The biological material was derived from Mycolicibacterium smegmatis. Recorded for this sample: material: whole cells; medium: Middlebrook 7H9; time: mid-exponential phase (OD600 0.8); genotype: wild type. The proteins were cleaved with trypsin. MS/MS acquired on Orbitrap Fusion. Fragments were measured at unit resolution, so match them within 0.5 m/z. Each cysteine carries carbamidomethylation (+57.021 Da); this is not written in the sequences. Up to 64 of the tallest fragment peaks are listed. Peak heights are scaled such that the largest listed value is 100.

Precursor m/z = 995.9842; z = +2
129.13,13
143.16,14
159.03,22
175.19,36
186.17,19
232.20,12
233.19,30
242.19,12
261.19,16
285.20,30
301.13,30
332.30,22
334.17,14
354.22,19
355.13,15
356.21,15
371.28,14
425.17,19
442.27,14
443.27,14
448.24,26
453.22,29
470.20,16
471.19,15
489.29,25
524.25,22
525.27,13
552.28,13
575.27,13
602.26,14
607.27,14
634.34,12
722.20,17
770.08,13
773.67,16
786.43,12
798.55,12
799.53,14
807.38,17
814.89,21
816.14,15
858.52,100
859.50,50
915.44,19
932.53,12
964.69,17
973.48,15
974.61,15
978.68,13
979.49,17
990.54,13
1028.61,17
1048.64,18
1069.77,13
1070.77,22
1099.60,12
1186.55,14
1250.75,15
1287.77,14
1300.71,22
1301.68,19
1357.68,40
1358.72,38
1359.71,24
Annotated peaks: 175.19 -> y1 +R, 575.27 -> y5, 979.49 -> y8 +EM(ox)Q, 1250.75 -> y11 +SAL, 285.20 -> b3 +AVN, 356.21 -> b4 +A, 470.20 -> b6 +GG, 453.22 -> b6-17, 552.28 -> b7-17, 143.16 -> a2, 442.27 -> a6
Ranked matches:
1. AVNAGGVATSALEM(ox)QQNASR [highly likely]
Chemical formula: C79H135N27O31S
Calculated mass: 1989.9538 Da
Error: +0.0 ppm
Matched intensity: 17%
Source protein: Glutamate dehydrogenase (MSMEI_5292, I7GFB9)